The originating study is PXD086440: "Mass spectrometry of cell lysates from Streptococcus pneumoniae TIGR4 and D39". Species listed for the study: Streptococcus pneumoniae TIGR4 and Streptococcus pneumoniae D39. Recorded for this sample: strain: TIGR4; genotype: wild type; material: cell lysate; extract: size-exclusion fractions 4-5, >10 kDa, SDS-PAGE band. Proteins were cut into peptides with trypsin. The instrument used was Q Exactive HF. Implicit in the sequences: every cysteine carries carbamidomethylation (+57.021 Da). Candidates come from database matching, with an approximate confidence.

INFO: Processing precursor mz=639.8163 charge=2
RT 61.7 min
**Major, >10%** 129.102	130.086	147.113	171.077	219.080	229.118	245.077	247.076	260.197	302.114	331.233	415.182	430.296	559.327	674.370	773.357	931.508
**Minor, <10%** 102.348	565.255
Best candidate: DMTGSLDEVAIK
Chance of being right: 99%
Modifications: none; Formula: C53H91N13O21S; Theoretical neutral mass: 1277.6173 Da; Precursor error: +0.6 ppm; Bond coverage: 7 of 11; From protein: S1 RNA binding domain (SPD_0802, A0A0H2ZMZ1); Species: Streptococcus pneumoniae; Observed mass: 1277.618 Da
Annotated peaks:
147.113  y1
260.197  y2
331.233  y3
430.296  y4
674.370  y6
931.508  y9
247.076  b2
129.102  y1-H2O
130.086  y1-NH3
219.080  a2
229.118  LD internal
245.077  DE internal
415.182  DEVA internal